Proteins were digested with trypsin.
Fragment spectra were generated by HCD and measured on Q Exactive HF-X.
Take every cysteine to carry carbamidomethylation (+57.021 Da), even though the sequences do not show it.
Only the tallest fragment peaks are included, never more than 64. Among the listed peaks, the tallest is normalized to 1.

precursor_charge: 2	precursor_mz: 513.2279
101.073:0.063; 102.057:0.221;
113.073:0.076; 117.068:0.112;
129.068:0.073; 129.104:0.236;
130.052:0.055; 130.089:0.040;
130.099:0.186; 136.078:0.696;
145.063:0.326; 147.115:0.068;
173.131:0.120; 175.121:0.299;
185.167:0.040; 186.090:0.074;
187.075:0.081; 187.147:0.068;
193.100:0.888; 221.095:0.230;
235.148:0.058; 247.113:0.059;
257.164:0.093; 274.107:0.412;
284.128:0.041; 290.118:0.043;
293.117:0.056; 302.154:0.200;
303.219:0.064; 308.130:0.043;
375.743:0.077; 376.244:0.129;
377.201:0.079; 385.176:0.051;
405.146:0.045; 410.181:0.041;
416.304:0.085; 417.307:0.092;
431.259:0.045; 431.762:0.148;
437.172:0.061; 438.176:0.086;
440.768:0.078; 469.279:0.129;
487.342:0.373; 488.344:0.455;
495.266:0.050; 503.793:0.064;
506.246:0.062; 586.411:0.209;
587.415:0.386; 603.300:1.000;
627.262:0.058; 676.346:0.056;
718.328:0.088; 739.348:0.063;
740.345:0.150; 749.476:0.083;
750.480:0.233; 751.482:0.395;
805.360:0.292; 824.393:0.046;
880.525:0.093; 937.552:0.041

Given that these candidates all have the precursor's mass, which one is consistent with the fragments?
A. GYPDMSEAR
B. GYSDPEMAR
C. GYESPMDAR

B fits best.

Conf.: 99%
Peak annotations:
  175.121 y1 +R
  377.201 y3 +MA
  506.246 y4 +E
  603.300 y5 +P
  302.154 y5^2+
  718.328 y6 +D
  805.360 y7 +S
  221.095 b2 +GY
  308.130 b3 +S
  290.118 b3-18
  405.146 b4-18
  193.100 a2
  102.057 Imm-E
  136.078 Imm-Y
Further peaks fit a co-eluting peptide: SGEYVALKR [z=2] - b2 145.063, b3 274.107, y2 303.219, y3 416.304, b4 437.172, y4 487.342, y5 586.411, y6 749.476